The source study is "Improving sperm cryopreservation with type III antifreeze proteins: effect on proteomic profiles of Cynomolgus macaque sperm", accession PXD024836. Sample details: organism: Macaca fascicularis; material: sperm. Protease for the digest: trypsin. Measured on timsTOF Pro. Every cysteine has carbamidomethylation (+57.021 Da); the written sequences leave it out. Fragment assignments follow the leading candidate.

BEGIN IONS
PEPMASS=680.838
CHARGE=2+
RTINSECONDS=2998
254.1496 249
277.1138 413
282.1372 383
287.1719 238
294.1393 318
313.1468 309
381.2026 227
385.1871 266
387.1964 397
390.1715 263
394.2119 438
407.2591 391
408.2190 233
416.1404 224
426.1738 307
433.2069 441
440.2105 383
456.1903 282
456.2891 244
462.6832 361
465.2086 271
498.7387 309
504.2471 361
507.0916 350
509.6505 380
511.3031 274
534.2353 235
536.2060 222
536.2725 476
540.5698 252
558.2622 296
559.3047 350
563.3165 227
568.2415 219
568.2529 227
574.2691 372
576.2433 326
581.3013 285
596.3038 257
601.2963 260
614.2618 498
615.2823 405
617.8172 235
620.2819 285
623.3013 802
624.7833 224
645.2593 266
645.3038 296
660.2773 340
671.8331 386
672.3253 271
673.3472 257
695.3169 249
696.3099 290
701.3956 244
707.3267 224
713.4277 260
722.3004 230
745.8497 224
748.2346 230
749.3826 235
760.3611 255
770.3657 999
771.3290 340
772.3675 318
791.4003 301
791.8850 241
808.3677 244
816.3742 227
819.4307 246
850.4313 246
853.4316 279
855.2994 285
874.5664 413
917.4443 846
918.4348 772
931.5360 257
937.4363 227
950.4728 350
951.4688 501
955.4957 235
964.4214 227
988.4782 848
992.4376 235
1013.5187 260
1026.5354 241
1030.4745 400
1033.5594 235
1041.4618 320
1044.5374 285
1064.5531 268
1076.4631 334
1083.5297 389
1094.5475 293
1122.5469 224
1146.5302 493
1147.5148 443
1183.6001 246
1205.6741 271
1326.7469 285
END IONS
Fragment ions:
y4 536.2725
y5 +S 623.3013
y6 +F 770.3657
y7 +F 917.4443
y8 +A 988.4782
y10 +GT 1146.5302
y5-CH4SO 559.3047
y11-H2O^2 615.2823
b3-H2O 254.1496
parent-H2O^2 671.8331
parent-NH3^2 672.3253
Leading candidate: ITGTAFFSELM[+15.9949]K (confidence 0.99)
Molecular formula: C62H97N13O19S | Monoisotopic mass: 1359.6744 Da | Explained intensity: 19% | Bond coverage: 6 of 11 | Observed mass: 1359.661 Da